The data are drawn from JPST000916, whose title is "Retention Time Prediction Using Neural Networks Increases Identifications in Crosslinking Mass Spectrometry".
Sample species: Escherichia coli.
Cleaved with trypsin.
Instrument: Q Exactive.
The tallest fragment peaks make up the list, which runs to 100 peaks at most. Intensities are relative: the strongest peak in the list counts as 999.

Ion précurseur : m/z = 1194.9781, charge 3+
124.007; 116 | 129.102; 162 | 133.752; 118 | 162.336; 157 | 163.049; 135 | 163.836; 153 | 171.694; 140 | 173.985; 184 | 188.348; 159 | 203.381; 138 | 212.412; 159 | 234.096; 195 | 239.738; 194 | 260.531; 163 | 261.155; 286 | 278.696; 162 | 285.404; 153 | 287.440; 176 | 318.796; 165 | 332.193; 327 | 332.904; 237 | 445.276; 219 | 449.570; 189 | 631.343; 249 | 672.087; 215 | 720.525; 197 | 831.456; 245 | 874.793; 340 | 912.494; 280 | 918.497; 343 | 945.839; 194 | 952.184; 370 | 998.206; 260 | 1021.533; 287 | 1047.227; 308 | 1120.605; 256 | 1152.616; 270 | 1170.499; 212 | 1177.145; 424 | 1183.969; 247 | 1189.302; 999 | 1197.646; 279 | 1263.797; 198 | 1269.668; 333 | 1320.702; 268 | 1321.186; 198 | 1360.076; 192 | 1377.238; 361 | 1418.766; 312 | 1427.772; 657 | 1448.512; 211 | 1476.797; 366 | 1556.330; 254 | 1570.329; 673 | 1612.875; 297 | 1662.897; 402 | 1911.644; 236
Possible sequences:
1) KGSSLQQGFQKPAQAVNRDVVIGETITVGELANK | 60%
2) anything else | 40%
Matched peaks:
y1-H2O	129.102
y2	261.155
y3	332.193
y4	445.276
y6	631.343
y8	831.456
parent-NH3³⁺	1189.302
y23²⁺	1197.646
b24²⁺	1269.668
y27²⁺	1427.772
b28²⁺	1476.797